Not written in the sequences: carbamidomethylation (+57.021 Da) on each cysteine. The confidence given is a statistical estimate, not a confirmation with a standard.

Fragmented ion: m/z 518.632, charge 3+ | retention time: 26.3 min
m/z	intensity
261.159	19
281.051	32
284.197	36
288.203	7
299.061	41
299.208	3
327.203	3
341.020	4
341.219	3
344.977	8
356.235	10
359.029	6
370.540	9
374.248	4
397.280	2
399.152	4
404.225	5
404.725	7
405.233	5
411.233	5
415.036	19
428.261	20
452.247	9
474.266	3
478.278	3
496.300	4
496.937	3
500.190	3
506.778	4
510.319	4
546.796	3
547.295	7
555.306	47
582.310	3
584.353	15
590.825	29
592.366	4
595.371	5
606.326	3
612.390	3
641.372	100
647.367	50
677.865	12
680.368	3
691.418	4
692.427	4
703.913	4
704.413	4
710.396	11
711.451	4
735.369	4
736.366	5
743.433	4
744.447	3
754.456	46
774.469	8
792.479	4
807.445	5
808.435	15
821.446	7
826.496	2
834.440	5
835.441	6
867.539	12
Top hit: FLIAPGEDVPALRR (confidence 99%)
PTMs: none
Theoretical neutral mass: 1552.8726 Da
Bonds covered: 9 of 13
Order taken from the database: P10-R14
What each peak is:
261.159	19	b_2
281.051	32	?
284.197	36	?
288.203	7	?
299.061	41	?
299.208	3	?
327.203	3	?
341.020	4	?
341.219	3	?
344.977	8	?
356.235	10	y_6++
359.029	6	?
370.540	9	?
374.248	4	b_3
397.280	2	?
399.152	4	int(PGED)
404.225	5	?
404.725	7	?
405.233	5	y_7-NH3++
411.233	5	?
415.036	19	?
428.261	20	?
452.247	9	?
474.266	3	?
478.278	3	y_8++
496.300	4	?
496.937	3	?
500.190	3	?
506.778	4	y_9++
510.319	4	?
546.796	3	y_10-NH3++
547.295	7	?
555.306	47	y_10++
582.310	3	y_11-NH3++
584.353	15	?
590.825	29	y_11++
592.366	4	?
595.371	5	y_5-NH3
606.326	3	?
612.390	3	y_5
641.372	100	?
647.367	50	y_12++
677.865	12	?
680.368	3	?
691.418	4	?
692.427	4	?
703.913	4	y_13++
704.413	4	y_13++ isotope
710.396	11	b_7-H2O
711.451	4	y_6
735.369	4	?
736.366	5	?
743.433	4	?
744.447	3	?
754.456	46	?
774.469	8	?
792.479	4	?
807.445	5	?
808.435	15	?
821.446	7	?
826.496	2	y_7
834.440	5	?
835.441	6	?
867.539	12	?
Another precursor seems to contribute: GILLGGVPGVR (2+, m/z 519.33): 284.20 is b_3 | 397.28 is b_4 | 428.26 is y_4 | 584.35 is y_6 | 641.37 is y_7 | 754.46 is y_8 | 867.54 is y_9

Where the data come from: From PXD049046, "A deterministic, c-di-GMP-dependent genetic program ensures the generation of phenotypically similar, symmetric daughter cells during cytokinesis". Species sampled: Myxococcus xanthus. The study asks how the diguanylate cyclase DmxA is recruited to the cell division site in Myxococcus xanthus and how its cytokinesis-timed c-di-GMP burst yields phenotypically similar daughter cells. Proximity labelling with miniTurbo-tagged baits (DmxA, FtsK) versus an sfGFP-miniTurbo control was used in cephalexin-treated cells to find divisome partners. enzyme=trypsin. The instrument in this experiment was Orbitrap Exploris 480; ions were fragmented by HCD.